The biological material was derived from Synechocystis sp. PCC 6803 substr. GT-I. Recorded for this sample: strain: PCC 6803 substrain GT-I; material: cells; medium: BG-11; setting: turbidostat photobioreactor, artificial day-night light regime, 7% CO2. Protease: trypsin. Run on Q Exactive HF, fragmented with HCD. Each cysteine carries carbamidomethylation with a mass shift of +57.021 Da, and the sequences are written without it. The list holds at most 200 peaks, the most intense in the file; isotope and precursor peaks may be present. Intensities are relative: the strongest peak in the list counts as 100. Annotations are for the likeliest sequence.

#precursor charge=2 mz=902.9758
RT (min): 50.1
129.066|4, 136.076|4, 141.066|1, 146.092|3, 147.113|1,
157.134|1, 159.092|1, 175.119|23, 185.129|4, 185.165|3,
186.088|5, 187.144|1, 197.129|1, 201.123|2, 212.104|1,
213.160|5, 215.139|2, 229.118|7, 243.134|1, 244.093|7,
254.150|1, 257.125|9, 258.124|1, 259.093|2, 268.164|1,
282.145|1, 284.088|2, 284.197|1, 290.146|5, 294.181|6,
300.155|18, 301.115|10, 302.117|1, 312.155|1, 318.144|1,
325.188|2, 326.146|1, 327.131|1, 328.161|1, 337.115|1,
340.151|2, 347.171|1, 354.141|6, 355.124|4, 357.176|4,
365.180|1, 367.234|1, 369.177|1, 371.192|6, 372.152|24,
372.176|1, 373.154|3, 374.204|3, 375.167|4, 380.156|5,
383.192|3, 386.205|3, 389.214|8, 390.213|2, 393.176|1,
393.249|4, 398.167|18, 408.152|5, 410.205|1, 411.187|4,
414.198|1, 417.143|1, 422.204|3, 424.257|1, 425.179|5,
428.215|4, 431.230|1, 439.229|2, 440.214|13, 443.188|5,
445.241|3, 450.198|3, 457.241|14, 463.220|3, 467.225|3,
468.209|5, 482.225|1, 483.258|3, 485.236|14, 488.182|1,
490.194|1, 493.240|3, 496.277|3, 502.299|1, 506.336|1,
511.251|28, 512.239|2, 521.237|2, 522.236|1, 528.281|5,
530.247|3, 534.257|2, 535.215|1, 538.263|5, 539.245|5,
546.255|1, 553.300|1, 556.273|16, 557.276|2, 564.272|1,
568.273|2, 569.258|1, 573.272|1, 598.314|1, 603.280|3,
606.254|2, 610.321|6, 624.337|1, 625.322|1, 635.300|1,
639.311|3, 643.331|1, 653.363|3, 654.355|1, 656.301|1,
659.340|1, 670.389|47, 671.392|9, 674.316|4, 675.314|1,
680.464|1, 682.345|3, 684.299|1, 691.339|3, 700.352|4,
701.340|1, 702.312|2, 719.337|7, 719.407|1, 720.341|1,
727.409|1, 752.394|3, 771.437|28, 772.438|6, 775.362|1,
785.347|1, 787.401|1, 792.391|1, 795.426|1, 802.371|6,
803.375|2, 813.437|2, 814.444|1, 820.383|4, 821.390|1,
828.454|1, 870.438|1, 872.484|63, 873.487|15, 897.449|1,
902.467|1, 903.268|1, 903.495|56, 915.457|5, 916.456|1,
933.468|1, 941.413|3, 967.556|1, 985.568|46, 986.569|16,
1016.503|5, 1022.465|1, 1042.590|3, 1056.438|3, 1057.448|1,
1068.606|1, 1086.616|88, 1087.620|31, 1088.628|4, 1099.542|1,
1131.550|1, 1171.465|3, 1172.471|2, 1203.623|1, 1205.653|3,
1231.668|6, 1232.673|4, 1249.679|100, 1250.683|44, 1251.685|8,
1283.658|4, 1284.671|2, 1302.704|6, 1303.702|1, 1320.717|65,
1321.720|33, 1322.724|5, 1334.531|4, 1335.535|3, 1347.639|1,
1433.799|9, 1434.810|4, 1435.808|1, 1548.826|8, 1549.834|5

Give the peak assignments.
y1 (175.119); y2 (290.146); y3 (389.214); y4 (502.299); y6 (670.389); y7 (771.437); y8 (872.484); y9 (985.568); y10 (1086.616); y11 (1249.679); y12 (1320.717); y13 (1433.799); y14 (1548.826); b2 (129.066); b3 (257.125); b4 (372.152); b5 (485.236); b6 (556.273); b7 (719.337); b8 (820.383); b9 (933.468); y6-NH3 (653.363); y9-H2O (967.556); y10-H2O (1068.606); y11-H2O (1231.668); y12-H2O (1302.704); b4-H2O (354.141); b4-NH3 (355.124); b5-H2O (467.225); b5-NH3 (468.209); b6-H2O (538.263); b6-NH3 (539.245); b7-NH3 (702.312); b8-H2O (802.371); b9-H2O (915.457); b10-H2O (1016.503); a5 (457.241); a6 (528.281); a7 (691.339); a8 (792.391); internal LA-CO (157.134); internal LA (185.129); internal IV-CO (185.165); internal GQ (186.088); internal TL-CO (187.144); internal TL-H2O (197.129); internal DL-CO (201.123); internal IV (213.160); internal TL (215.139); internal DL (229.118); internal QD (244.093); internal AIV (284.197); internal DLA (300.155); internal GQD (301.115); internal QDL (357.176); internal TTPA (371.192); internal GQDL (414.198); internal QDLA (428.215); internal DLAY (463.220); internal PAIVD (496.277); immonium Y (136.076); internal GQD M+1 (302.117); b4 M+1 (373.154); b6 M+1 (557.276); y6 M+1 (671.392); b7 M+1 (720.341); y7 M+1 (772.438); b8-H2O M+1 (803.375); b8 M+1 (821.390); y8 M+1 (873.487); b9-H2O M+1 (916.456); y9 M+1 (986.569); y10 M+1 (1087.620); y10 M+2 (1088.628); y11-H2O M+1 (1232.673); y11 M+1 (1250.683); y11 M+2 (1251.685); y12-H2O M+1 (1303.702); y12 M+1 (1321.720); y12 M+2 (1322.724); y13 M+1 (1434.810); y13 M+2 (1435.808); y14 M+1 (1549.834)

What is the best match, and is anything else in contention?
AGQDLAYTLTTPAIVDR, 0.99

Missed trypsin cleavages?
Zero.